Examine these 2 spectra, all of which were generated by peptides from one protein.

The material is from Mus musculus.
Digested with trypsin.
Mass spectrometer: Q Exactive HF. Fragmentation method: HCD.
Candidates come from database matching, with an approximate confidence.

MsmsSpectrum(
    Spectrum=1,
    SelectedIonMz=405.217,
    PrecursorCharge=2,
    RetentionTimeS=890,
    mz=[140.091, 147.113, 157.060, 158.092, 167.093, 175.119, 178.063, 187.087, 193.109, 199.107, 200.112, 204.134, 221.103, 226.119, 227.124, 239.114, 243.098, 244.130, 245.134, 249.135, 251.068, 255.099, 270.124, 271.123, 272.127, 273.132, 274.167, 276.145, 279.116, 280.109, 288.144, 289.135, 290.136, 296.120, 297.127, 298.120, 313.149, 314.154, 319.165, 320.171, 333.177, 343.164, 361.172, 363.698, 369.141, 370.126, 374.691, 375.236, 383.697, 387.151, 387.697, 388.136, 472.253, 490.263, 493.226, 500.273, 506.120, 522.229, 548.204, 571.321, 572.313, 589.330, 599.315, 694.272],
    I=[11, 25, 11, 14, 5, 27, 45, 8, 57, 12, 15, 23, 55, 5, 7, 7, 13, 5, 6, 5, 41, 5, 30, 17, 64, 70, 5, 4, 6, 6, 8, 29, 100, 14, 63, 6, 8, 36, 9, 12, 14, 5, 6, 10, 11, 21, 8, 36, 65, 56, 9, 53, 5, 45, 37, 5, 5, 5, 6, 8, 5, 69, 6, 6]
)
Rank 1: T[-18.0106]HVDSLR
Assignment confidence: 0.90
Could also be: none close
Assigned peaks: 158.092 = y1-NH3, 175.119 = y1, 193.109 = a2, 221.103 = b2, 320.171 = b3, 363.698 = y6++, 375.236 = y3, 472.253 = y4-H2O, 490.263 = y4, 522.229 = b5, 571.321 = y5-H2O, 589.330 = y5

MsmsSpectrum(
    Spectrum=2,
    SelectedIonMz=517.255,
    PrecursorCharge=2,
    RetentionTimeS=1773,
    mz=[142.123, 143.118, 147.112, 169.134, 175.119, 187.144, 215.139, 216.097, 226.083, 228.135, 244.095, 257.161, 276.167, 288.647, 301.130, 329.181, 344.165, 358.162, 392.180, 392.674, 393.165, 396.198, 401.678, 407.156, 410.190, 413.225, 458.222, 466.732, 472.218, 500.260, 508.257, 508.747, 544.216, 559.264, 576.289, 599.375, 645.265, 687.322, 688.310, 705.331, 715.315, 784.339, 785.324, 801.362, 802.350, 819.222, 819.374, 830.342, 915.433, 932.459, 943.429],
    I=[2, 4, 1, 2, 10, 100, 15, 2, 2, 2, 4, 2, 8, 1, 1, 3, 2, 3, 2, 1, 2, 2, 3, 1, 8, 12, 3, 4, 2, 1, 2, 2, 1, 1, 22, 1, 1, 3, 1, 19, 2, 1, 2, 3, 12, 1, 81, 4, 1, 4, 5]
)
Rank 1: TLNEYHTR
Assignment confidence: 0.99
Could also be: none close
Assigned peaks: 175.119 = y1, 187.144 = a2, 215.139 = b2, 216.097 = int. NE-CO, 226.083 = int. NE-H2O, 228.135 = int. LN, 244.095 = int. NE, 276.167 = y2, 288.647 = y4++, 301.130 = int. YH, 329.181 = b3, 344.165 = y5-H2O++, 396.198 = y3-NH3, 401.678 = y6-NH3++, 407.156 = int. NEY, 410.190 = y6++, 413.225 = y3, 458.222 = b4, 466.732 = y7++, 508.257 = parent-H2O++, 508.747 = parent-NH3++, 544.216 = int. NEYH, 559.264 = y4-NH3, 576.289 = y4, 687.322 = y5-H2O, 688.310 = y5-NH3, 705.331 = y5, 801.362 = y6-H2O, 802.350 = y6-NH3, 819.374 = y6, 915.433 = y7-NH3, 932.459 = y7

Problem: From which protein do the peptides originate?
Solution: Apolipoprotein A-I (Apoa1, Q00623).

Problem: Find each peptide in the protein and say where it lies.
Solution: THVDSLR (177-183), TLNEYHTR (209-216).

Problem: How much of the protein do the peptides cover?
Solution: Coverage: 15 of 264 residues, 6%.